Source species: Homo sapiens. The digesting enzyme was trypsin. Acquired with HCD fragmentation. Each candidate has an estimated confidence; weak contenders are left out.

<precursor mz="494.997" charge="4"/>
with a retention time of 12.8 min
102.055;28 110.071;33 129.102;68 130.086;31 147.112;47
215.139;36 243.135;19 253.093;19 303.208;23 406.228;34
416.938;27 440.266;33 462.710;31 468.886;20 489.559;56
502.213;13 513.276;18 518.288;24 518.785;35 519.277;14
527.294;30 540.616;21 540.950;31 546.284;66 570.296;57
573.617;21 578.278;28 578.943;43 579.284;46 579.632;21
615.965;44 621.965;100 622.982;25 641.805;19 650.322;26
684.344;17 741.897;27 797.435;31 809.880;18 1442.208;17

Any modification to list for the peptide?
Yes. Modification entry: deamidation on N8.

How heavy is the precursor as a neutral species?
With 1.00728 as the proton mass, (m/z − 1.00728) × 4 = 1975.959 Da.

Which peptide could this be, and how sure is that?
  LEDHGEKN(deam)QKLEDHGVK	95%

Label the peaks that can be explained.
ion	m/z
imm E	102.06
imm H	110.07
y1-H2O+	129.10
y1-NH3+	130.09
y1+	147.11
a2+	215.14
b2+	243.14
y3+	303.21
y4+	440.27
b8++	462.71
y9-H2O++	518.29
y9-NH3++	518.79
y9++	527.29
y14+++	540.62
y14+++ M+1	540.95
y15+++	578.94
y16+++	621.97
y6+	684.34
y13++	741.90
y7+	797.44

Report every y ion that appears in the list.
y1, y3, y4, y6, y7, y9, y13, y14, y15 and y16.